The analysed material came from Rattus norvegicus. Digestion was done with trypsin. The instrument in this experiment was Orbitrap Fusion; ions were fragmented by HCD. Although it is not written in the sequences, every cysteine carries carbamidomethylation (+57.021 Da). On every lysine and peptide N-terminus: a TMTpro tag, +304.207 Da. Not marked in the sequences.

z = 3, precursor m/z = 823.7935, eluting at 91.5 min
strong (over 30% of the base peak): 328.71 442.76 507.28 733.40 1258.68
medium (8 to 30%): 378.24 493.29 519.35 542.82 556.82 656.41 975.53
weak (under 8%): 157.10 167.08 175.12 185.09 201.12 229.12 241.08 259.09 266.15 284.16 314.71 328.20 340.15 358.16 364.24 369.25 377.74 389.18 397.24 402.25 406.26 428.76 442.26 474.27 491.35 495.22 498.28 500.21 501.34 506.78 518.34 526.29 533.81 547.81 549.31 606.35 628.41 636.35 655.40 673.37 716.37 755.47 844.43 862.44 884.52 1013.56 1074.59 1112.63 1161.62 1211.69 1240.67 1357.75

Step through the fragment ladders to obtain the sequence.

With a charge of 3+, the precursor at m/z 823.7935 amounts to 2468.359 Da as a neutral molecule.

y series, C-terminal residue first, counted from water plus a proton (19.018):
y1 175.12: +156.10 = R
y ion 402.25: +227.13 = a gap that may be A + R, or L/I + N, or Q + V (this step gives no order)
y ion 549.31: +147.06 = F
y ion 636.35: +87.04 = S
y ion 733.40: +97.05 = P
y ion 862.44: +129.04 = E
y ion 975.53: +113.09 = L/I
y ion 1074.59: +99.06 = V
y ion 1161.62: +87.03 = S
y ion 1258.68: +97.06 = P
y ion 1357.75: +99.07 = V
Between the last y ion and the whole peptide (MH+): 1111.62 = an open gap

b ladder (N-terminus first), start = proton (1.007):
b1 406.26: +405.25 = T with the terminal +304.21
b2 519.35: +113.09 = L/I
b3 656.41: +137.06 = H
b4 755.47: +99.06 = V
b5 884.52: +129.05 = E
b6 1013.56: +129.04 = E
b7 1112.63: +99.07 = V
b8 1211.69: +99.06 = V

These singly charged ions give only part of the sequence: TLHVEEVVPSVLEPSF{227.13}R. L stands for leucine or isoleucine, which have the same mass.

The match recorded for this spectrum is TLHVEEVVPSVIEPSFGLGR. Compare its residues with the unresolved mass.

- GLG: calculated 227.127, observed 227.13
Calculated mass 2468.360 Da; observed 2468.359 Da.

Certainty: confident, 99%
Interpreted peaks: [(175.12, "y1"), (402.25, "y4"), (549.31, "y5"), (636.35, "y6"), (733.40, "y7"), (862.44, "y8"), (975.53, "y9"), (1074.59, "y10"), (1161.62, "y11"), (1258.68, "y12"), (1357.75, "y13"), (406.26, "b1"), (519.35, "b2"), (656.41, "b3"), (328.71, "b3 2+"), (755.47, "b4"), (378.24, "b4 2+"), (884.52, "b5"), (442.76, "b5 2+"), (1013.56, "b6"), (507.28, "b6 2+"), (1112.63, "b7"), (556.82, "b7 2+"), (1211.69, "b8"), (606.35, "b8 2+"), (716.37, "y7-NH3"), (844.43, "y8-H2O"), (1240.67, "y12-H2O"), (501.34, "b2-H2O"), (498.28, "b6-H2O 2+"), (547.81, "b7-H2O 2+"), (491.35, "a2"), (628.41, "a3"), (157.10, "int(PS-CO)"), (167.08, "int(PS-H2O)"), (185.09, "int(PS)"), (201.12, "int(VE-CO)"), (229.12, "int(VE)"), (241.08, "int(EE-H2O)"), (259.09, "int(EE)"), (266.15, "int(VPS-H2O)"), (284.16, "int(VPS)"), (340.15, "int(VEE-H2O)"), (358.16, "int(VEE)"), (389.18, "int(PSFG)"), (397.24, "int(PSVI)"), (495.22, "int(HVEE)"), (526.29, "int(PSVIE)")]